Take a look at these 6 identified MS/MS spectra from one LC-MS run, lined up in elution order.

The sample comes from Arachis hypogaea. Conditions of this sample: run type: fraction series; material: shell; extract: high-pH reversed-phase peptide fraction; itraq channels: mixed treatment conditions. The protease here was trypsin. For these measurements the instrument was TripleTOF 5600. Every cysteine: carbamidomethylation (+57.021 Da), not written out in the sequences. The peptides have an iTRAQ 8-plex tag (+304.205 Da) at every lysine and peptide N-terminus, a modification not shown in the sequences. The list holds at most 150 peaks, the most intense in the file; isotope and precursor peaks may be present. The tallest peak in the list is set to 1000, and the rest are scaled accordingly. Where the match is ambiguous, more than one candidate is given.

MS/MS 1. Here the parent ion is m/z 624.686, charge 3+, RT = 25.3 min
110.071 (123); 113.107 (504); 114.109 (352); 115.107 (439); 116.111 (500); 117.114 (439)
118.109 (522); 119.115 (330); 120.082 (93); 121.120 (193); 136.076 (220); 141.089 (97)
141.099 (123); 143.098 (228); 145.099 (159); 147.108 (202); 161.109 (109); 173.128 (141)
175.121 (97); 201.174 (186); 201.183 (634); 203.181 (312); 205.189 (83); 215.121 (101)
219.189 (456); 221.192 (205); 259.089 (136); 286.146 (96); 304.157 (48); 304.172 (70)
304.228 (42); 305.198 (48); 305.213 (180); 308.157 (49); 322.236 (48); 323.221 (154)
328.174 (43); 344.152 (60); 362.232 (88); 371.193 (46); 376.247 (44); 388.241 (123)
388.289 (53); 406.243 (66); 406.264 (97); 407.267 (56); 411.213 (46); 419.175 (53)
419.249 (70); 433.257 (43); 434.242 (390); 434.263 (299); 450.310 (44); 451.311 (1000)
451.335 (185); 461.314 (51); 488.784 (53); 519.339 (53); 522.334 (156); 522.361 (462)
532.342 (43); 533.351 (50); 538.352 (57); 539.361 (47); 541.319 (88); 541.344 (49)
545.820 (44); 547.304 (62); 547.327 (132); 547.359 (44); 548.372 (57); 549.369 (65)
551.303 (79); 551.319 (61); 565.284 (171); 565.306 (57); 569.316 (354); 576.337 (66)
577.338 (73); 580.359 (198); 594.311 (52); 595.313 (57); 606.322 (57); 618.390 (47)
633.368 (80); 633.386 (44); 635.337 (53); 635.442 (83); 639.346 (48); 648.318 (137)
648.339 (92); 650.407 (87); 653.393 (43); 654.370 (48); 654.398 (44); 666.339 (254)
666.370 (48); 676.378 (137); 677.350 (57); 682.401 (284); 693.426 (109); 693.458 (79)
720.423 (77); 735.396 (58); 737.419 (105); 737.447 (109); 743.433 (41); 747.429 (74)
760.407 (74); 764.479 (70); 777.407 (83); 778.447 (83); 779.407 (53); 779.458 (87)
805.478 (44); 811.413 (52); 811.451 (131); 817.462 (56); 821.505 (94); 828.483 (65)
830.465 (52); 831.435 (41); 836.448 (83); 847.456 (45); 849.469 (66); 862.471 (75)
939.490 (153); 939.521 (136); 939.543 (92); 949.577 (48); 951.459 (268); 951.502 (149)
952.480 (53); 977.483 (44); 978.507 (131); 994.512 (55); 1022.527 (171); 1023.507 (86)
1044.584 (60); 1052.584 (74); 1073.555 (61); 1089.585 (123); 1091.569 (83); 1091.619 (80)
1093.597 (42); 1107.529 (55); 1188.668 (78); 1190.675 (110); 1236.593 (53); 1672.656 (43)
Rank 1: EMTLGDALSQAK (99%)
Formula: C66[13C]14H138N20[15N]2O26S
Bonds covered: 11 of 11
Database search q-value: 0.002
Stretches of unproven order: none
Matched peaks: reporter (113.107); reporter (114.109); reporter (115.107); reporter (116.111); reporter (117.114); reporter (118.109); reporter (119.115); reporter (121.120); intact tag (305.213); a(1) (406.264); a(1) iso1 (407.267); b(1) (434.263); y(1) (451.311); y(2) (522.361); y(8)^2 (547.304); b(2) (565.306); y(3)-17 (633.386); b(3)-18 (648.339); y(3) (650.407); y(10)^2 (654.370); b(3) (666.339); y(4)-17 (720.423); y(4) (737.447); b(5) (836.448); b(6) (951.459); a(7) (994.512); b(7) (1022.527); y(8) (1093.597); y(9)-18 (1188.668)

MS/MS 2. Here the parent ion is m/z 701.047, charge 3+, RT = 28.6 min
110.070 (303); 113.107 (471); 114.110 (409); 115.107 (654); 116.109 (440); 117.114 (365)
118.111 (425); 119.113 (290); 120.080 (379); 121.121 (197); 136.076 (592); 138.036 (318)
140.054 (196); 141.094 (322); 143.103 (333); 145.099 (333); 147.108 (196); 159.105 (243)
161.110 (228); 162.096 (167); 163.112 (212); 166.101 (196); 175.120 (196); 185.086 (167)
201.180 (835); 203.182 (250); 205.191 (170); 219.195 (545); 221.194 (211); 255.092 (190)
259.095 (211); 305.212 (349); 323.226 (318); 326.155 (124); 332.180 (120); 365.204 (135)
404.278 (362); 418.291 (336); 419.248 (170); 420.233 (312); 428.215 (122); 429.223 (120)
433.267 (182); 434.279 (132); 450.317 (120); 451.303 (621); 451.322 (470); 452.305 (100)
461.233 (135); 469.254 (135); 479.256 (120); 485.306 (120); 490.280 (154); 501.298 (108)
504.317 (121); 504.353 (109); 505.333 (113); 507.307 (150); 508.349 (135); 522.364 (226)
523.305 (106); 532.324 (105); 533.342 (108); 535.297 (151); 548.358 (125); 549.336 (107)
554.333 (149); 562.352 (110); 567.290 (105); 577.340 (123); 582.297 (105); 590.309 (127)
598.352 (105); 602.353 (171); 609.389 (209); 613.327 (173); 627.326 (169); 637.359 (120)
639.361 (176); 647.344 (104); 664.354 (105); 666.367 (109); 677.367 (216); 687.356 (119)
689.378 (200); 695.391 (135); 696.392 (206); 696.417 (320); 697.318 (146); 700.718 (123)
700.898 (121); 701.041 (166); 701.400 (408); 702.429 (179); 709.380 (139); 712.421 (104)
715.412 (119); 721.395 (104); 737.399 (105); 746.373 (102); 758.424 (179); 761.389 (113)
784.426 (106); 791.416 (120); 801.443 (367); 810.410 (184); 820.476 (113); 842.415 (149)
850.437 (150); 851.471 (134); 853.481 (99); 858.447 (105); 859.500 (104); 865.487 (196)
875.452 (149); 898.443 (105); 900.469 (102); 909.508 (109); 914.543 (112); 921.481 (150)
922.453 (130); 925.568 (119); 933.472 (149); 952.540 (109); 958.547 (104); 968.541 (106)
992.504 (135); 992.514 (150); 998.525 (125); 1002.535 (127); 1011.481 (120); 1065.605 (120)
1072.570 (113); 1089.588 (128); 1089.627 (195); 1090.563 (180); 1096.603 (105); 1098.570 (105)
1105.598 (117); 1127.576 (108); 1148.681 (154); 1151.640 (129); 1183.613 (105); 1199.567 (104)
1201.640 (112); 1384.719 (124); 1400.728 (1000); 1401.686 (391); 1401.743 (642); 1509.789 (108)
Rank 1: IMDEGAAASALASSAK (90%)
Formula: C75[13C]14H153N23[15N]2O30S
Bonds covered: 10 of 15
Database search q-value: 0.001
Stretches of unproven order: E4-G5, A8-A12
Matched peaks: reporter (113.107); reporter (114.110); reporter (115.107); reporter (116.109); reporter (117.114); reporter (118.111); reporter (119.113); reporter (121.121); intact tag (305.212); b(1) (418.291); y(1) (451.322); y(2)-17 (505.333); y(2) (522.364); b(2) (549.336); y(3) (609.389); b(3) (664.354); precursor-17^3 (695.391); y(4) (696.417); y(15)^2 (842.415); b(5) (850.437); b(6) (921.481); b(7) (992.504)

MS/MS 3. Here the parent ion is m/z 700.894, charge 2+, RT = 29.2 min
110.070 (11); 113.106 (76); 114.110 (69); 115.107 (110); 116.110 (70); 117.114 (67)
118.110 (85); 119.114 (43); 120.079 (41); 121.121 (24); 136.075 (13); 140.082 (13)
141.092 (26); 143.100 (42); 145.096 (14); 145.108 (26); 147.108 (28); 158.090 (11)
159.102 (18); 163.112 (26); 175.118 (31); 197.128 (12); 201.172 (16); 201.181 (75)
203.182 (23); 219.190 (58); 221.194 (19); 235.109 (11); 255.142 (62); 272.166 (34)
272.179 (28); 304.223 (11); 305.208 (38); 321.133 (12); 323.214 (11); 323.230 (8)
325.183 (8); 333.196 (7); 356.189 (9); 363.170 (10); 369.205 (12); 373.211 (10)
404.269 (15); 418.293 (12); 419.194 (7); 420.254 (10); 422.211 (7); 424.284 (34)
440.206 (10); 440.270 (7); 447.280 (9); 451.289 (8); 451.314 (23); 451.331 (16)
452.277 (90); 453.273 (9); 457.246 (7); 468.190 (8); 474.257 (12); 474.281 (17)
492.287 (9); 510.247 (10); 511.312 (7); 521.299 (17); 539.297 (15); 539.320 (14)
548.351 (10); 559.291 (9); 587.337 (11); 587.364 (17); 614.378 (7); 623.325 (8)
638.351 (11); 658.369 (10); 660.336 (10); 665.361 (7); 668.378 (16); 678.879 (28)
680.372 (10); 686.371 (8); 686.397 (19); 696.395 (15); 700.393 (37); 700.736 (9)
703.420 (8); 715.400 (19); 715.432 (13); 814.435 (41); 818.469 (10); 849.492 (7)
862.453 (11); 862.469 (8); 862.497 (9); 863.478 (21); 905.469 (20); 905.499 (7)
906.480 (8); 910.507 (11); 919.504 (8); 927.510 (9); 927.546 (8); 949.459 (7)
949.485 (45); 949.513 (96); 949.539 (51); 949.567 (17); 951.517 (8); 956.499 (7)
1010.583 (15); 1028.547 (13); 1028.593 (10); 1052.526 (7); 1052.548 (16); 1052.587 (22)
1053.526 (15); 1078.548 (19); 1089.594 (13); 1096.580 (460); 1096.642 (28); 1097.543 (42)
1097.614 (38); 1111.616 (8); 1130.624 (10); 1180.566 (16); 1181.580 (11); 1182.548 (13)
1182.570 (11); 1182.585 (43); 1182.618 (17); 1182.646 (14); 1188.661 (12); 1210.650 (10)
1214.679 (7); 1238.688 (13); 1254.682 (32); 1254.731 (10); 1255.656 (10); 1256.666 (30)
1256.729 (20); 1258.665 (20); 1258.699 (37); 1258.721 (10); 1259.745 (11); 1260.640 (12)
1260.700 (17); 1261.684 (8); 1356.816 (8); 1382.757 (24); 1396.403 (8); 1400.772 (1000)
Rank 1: FSFQLTTPR (90%)
Formula: C58[13C]7H101N16[15N]O17
Bonds covered: 8 of 8
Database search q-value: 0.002
Stretches of unproven order: none
Matched peaks: reporter (113.106); reporter (114.110); reporter (115.107); reporter (116.110); reporter (117.114); reporter (118.110); reporter (119.114); reporter (121.121); y(1)-17 (158.090); y(1) (175.118); y(2)-17 (255.142); y(2) (272.166); y(3)-17 (356.189); y(3) (373.211); a(1) (424.284); b(1) (452.277); y(4)-17 (457.246); y(4) (474.257); a(2) (511.312); b(2)-18 (521.299); b(2) (539.320); y(5) (587.337); b(3)-18 (668.378); b(3) (686.371); y(6) (715.400); b(4) (814.435); y(7) (862.469); b(5)-17 (910.507); b(5) (927.510); y(8) (949.513); b(6) (1028.547); b(7)-18 (1111.616); precursor (1400.772)

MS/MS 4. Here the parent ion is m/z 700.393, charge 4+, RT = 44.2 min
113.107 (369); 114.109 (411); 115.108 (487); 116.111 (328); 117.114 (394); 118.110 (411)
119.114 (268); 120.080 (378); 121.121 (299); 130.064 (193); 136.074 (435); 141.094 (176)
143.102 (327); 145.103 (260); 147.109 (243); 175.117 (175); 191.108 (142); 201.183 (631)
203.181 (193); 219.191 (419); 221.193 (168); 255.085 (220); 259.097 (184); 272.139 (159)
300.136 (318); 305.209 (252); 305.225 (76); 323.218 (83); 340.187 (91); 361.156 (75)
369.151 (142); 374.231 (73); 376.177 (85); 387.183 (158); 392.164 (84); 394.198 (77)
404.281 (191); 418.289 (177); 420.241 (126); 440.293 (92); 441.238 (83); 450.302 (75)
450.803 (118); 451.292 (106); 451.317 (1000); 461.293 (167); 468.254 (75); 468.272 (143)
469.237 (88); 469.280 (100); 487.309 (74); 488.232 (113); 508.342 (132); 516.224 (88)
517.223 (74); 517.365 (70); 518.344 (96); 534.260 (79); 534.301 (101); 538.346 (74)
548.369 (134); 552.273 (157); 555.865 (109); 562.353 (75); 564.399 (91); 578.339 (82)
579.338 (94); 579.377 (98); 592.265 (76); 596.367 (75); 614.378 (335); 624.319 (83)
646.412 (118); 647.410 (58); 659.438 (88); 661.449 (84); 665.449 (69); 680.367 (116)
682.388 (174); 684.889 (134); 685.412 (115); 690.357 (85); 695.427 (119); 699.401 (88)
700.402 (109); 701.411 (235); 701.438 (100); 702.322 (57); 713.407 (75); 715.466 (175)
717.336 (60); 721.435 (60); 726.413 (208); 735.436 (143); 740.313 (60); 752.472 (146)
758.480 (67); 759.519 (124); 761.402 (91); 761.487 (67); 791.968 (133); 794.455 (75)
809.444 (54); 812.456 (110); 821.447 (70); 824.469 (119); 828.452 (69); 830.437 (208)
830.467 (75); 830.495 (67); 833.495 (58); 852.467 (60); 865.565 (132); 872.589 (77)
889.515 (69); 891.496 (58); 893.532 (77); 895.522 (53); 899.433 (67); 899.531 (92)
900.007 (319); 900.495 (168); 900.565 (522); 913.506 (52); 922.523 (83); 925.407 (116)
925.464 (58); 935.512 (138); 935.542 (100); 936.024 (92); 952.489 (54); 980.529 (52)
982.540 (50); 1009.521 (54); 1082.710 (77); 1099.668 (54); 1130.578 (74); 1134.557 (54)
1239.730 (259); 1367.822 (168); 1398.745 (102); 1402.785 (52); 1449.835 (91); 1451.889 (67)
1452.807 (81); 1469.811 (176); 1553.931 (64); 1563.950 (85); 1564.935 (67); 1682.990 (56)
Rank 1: YKPLEETLTDAVESYK (99%)
Formula: C106[13C]21H204N27[15N]3O39
Bonds covered: 12 of 15
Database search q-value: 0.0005
Stretches of unproven order: P3-L4, T9-D10, E13-S14
Matched peaks: reporter (113.107); reporter (114.109); reporter (115.108); reporter (116.111); reporter (117.114); reporter (118.110); reporter (119.114); reporter (121.121); immonium Y (136.074); intact tag (305.209); int PLE (340.187); y(1) (451.317); b(1) (468.272); b(4)^2 (555.865); y(2)-18 (596.367); y(2) (614.378); b(6)^2 (684.889); b(7)-18^2 (726.413); b(7)^2 (735.436); b(8)^2 (791.968); y(4)-18 (812.456); y(4) (830.467); b(9)-18^2 (833.495); a(2) (872.589); b(10)-17^2 (891.496); b(10)^2 (900.007); b(2) (900.565); b(11)^2 (935.512); y(6)-18 (982.540); b(5) (1239.730); b(7)-17 (1452.807)

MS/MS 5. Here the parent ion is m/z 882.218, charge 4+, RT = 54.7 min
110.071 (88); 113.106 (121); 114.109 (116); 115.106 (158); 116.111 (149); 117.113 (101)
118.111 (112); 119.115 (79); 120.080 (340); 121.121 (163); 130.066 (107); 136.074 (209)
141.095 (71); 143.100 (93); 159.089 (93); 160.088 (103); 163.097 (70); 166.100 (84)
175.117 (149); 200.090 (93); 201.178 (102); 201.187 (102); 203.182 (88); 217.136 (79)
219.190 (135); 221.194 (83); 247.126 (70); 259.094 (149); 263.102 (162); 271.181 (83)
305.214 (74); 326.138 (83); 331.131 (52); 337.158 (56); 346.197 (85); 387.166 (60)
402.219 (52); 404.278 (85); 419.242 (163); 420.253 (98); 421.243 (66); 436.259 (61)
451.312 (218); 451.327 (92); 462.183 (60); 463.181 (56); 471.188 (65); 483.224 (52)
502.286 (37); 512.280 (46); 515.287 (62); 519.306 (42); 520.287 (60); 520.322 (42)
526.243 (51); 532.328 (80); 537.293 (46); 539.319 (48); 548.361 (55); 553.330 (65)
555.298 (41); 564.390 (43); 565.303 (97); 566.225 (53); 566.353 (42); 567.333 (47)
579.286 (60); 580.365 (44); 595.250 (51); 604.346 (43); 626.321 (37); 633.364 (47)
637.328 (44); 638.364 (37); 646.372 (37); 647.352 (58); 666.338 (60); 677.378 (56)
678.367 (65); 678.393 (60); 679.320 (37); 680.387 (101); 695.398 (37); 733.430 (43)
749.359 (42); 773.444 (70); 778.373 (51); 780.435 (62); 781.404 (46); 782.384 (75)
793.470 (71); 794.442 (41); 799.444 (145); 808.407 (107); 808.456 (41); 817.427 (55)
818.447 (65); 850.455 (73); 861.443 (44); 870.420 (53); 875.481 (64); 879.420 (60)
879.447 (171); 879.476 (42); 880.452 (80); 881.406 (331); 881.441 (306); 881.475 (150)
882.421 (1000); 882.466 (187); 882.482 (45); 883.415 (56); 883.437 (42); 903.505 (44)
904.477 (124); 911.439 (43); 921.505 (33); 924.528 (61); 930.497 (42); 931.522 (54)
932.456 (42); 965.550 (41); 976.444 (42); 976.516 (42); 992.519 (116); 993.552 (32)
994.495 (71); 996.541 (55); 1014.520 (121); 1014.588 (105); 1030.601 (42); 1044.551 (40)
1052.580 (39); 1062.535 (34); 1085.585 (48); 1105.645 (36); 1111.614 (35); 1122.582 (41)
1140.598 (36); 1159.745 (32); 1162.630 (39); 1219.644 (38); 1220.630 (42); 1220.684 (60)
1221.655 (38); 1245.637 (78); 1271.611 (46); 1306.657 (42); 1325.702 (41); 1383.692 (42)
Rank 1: SQSSNALLDYLLSLNHQGENLMINDK (90%)
Formula: C138[13C]14H249N41[15N]2O50S
Bonds covered: 11 of 25
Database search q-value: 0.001
Stretches of unproven order: S1-N5, L8-D9, L11-N20
Matched peaks: immonium H (110.071); reporter (113.106); reporter (114.109); reporter (115.106); reporter (116.111); reporter (117.113); reporter (118.111); reporter (119.115); reporter (121.121); immonium Y (136.074); intact tag (305.214); y(1) (451.312); b(2)-18 (502.286); y(6)^2 (519.306); y(2) (566.353); y(3) (680.387); y(4) (793.470); b(5) (808.407); b(6)-18 (861.443); b(6) (879.447); b(6) iso1 (880.452); y(5) (924.528); b(7) (992.519); b(9) (1220.630); b(10) (1383.692)

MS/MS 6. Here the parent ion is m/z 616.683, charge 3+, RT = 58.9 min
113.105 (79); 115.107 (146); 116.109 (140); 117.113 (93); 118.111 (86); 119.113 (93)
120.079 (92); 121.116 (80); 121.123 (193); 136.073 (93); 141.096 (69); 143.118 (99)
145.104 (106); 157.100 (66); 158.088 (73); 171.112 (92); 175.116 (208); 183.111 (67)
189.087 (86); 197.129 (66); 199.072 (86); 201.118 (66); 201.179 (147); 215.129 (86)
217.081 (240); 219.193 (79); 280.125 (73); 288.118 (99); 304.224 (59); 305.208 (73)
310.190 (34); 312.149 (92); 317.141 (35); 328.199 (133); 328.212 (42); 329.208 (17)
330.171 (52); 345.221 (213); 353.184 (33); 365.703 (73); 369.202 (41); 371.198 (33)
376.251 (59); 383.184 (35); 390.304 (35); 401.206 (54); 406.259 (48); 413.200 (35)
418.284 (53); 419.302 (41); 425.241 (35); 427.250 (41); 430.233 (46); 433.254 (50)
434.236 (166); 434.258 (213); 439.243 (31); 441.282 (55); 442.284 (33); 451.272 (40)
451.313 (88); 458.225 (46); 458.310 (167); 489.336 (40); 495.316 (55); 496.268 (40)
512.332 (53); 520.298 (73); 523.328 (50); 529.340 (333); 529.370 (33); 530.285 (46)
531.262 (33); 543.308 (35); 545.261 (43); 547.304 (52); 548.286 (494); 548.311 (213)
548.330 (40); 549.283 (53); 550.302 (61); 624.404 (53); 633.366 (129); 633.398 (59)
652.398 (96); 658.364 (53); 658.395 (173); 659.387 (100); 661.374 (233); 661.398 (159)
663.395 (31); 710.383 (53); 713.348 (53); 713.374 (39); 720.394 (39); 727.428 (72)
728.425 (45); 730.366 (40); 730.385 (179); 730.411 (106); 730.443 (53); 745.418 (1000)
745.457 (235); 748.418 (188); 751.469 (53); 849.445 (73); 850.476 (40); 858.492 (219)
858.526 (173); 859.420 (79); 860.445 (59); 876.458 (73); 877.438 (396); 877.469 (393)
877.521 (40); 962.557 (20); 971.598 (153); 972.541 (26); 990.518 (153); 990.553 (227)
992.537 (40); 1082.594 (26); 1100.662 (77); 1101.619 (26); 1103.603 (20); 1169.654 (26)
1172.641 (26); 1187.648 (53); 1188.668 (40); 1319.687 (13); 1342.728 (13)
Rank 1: ENLSELLSEALGLR (99%)
Formula: C73[13C]7H138N21[15N]O27
Bonds covered: 11 of 13
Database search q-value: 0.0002
Stretches of unproven order: N2-L3, G12-L13
Matched peaks: reporter (113.105); reporter (115.107); reporter (116.109); reporter (117.113); reporter (118.111); reporter (119.113); reporter (121.116); reporter (121.123); y(1) (175.116); int SEA (288.118); y(3)-17 (328.199); y(3) (345.221); int LSEA (401.206); a(1) (406.259); b(1) (434.258); y(4)-17 (441.282); y(4)-17 iso1 (442.284); y(4) (458.310); a(2) (520.298); y(5) (529.340); b(2)-18 (530.285); b(2)-17 (531.262); a(3) (633.398); y(6) (658.395); b(3) (661.374); b(4)-18 (730.411); y(7) (745.418); b(4) (748.418); y(8) (858.492); b(5)-17 (860.445); b(5) (877.469); y(9) (971.598); b(6)-18 (972.541); b(6) (990.553); y(11)-18 (1169.654); b(8)-18 (1172.641); y(11) (1187.648); b(9) (1319.687)